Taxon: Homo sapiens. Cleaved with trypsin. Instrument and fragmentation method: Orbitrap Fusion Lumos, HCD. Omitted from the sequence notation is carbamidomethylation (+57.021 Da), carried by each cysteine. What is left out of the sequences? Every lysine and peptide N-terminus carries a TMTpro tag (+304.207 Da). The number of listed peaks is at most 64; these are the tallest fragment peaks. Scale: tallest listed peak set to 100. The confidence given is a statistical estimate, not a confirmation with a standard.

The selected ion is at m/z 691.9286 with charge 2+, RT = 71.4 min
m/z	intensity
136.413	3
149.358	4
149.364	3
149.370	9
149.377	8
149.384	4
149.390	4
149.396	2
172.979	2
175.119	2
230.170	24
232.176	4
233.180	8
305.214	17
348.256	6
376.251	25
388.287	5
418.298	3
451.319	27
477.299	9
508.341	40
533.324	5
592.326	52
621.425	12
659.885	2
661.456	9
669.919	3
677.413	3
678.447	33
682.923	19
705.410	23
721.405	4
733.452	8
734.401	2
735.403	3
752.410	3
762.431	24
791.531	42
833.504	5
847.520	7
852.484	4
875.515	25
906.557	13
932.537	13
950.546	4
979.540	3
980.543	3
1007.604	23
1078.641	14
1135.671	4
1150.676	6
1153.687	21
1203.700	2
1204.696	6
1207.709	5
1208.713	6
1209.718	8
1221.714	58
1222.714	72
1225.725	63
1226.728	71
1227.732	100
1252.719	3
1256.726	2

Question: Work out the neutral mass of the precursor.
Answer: From (m/z − 1.00728) × 2 we get 1381.843 Da.

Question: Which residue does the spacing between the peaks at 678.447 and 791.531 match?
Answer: Gap 113.084: leucine or isoleucine (L/I), residue mass 113.084.

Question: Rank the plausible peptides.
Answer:
1) ATDLGLGK, almost certain

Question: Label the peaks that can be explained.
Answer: intact tag = 305.214, a1 = 348.256, b1 = 376.251, y1 = 451.319, b2 = 477.299, y2 = 508.341, b3 = 592.326, y3 = 621.425, a4 = 677.413, y4 = 678.447, p-H2O++ = 682.923, b4 = 705.410, b5 = 762.431, y5 = 791.531, a6 = 847.520, b6 = 875.515, y6 = 906.557, b7 = 932.537, y7 = 1007.604

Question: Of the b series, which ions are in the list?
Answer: b1, b2, b3, b4, b5, b6 and b7.

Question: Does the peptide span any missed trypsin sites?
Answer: No, none.